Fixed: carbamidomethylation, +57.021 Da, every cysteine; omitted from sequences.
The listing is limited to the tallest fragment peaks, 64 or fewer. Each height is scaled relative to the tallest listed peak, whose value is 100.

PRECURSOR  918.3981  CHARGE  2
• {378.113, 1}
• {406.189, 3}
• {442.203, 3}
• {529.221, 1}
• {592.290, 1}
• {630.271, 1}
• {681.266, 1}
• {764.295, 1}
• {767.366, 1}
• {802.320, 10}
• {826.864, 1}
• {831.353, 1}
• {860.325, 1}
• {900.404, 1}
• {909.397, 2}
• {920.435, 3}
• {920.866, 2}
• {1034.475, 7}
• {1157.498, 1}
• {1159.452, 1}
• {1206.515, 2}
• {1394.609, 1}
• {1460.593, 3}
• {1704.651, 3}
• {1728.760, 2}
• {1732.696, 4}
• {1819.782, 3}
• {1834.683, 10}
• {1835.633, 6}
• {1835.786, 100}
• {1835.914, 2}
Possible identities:
1. SPQESTGDPGNSSSVSDGK (0.90)
Molecular formula: C71H114N22O35
Monoisotopic mass: 1834.7817 Da
Precursor error: -0.0 ppm
Explained intensity: 71%
Bonds covered: 6 of 18
Species: Mus musculus
Order not fixed by the main ion series: S1-E4, G7-D8, P9-S13, S14-V15, S16-K19
Peak labels:
  406.19 y4
  592.29 y6
  1034.48 y11
  1206.52 y13
  1394.61 y15
  529.22 b5
  630.27 b6
  802.32 b8
  909.40 prec-H2O++
  1835.79 prec

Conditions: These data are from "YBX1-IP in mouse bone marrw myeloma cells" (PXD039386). This sample is of Mus musculus origin. Sample conditions: material: bone marrow myeloma cells; treatment: immunoprecipitation with anti-YBX1 antibody; extract: YBX1 immunoprecipitate, in-gel trypsin digest. The protease used was trypsin. Recorded with CID fragmentation (instrument: Q Exactive HF).